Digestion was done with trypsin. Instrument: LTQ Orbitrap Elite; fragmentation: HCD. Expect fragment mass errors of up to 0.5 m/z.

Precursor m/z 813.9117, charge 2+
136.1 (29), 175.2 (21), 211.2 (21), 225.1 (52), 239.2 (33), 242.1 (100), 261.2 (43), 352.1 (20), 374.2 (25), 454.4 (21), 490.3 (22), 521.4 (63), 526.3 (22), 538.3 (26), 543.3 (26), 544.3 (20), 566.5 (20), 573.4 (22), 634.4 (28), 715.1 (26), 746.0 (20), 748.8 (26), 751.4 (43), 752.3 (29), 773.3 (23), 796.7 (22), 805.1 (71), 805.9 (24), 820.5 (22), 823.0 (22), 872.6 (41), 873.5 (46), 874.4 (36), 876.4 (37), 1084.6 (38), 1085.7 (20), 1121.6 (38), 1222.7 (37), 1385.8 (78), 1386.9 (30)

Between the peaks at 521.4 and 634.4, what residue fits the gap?
The residue matching the gap of 113.0 is leucine or isoleucine (L/I), residue mass 113.1.

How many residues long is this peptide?
Number of residues: 13.

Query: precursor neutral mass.
Neutral mass: 1625.809 Da; formula: (m/z − 1.00728) × 2.

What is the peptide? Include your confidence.
IQYTADDWIFINK
P(correct): 99%

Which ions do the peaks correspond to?
261.2 y2; 374.2 y3; 521.4 y4; 634.4 y5; 820.5 y6; 1121.6 y9; 1222.7 y10; 1385.8 y11; 242.1 b2; 225.1 b2-NH3; 805.1 p-H2O^2; 136.1 imm(Y); 1386.9 y11 13C

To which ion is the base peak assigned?
What appears at m/z 242.1 is b2, namely the first 2 residues (IQ), charge 1+.

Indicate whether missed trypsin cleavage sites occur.
Zero missed sites.